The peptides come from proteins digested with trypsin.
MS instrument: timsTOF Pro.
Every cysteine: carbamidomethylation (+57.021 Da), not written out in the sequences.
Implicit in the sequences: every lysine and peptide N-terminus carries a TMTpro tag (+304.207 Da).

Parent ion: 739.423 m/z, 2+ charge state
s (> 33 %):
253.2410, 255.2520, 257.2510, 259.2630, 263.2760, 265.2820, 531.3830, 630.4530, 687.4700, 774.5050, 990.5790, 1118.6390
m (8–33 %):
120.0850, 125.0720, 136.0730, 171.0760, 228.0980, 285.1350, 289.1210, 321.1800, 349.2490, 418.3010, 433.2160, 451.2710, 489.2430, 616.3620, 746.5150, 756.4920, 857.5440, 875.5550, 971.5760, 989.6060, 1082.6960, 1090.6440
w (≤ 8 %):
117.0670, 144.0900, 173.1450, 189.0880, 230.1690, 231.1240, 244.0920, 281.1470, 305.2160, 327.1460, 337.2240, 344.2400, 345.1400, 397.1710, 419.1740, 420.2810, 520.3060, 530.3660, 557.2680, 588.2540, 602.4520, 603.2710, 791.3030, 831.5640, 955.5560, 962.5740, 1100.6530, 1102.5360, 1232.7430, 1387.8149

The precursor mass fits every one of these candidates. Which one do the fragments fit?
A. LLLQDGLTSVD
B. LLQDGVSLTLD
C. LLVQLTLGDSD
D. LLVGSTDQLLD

D, sequence LLVGSTDQLLD. For the b and y ions, the match counts are 2 for A, 2 for B, 3 for C and 8 for D.

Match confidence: 99%
What each peak is: 305.2160 (cleaved tag), 345.1400 (internal TDQ), 418.3010 (b1), 531.3830 (b2), 602.4520 (a3), 630.4530 (b3), 687.4700 (b4), 746.5150 (a5), 756.4920 (b5-18), 774.5050 (b5), 857.5440 (b6-18), 875.5550 (b6), 990.5790 (b7), 1090.6440 (a8), 1118.6390 (b8)